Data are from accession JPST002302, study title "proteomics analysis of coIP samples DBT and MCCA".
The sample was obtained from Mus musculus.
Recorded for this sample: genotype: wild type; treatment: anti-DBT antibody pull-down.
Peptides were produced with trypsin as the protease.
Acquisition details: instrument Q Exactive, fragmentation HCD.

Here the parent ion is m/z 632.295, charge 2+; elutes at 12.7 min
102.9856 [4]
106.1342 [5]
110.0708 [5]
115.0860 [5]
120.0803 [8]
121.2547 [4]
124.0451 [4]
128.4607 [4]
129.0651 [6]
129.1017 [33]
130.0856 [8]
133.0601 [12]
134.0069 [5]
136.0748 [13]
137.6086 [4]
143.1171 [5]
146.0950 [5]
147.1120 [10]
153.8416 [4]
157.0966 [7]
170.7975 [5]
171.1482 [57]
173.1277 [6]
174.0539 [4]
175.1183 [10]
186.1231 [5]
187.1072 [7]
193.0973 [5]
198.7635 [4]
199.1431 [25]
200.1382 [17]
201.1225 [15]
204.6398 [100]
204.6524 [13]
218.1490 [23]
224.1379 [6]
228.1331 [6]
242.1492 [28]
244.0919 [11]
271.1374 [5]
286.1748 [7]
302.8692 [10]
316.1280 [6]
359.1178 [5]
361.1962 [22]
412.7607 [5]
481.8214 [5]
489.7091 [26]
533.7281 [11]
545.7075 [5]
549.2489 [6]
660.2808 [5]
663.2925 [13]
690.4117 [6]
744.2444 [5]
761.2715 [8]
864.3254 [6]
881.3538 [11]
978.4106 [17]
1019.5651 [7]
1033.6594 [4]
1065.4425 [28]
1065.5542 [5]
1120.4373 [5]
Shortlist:
1) VVSPW[Dioxidation]NSEDAK (strong, 90%)
Modifications: dioxidation on W5
Chemical formula: C54H82N14O21
Calculated monoisotopic mass: 1262.5779 Da
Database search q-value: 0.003
Protein's organism: Mus musculus
Observed mass: 1262.575 Da
Stretches of unproven order: S7-D9
What each peak is: 171.1482 [a2] | 129.1017 [y1-H2O] | 1065.4425 [y9] | 489.7091 [y8²⁺] | 199.1431 [b2] | 218.1490 [y2] | 978.4106 [y8] | 200.1382 [y2-H2O] | 201.1225 [y2-NH3] | 663.2925 [y6] | 881.3538 [y7] | 147.1120 [y1] | 130.0856 [y1-NH3] | 761.2715 [PW[Dioxidation]NSED internal] | 286.1748 [b3] | 549.2489 [y5] | 864.3254 [y7-NH3]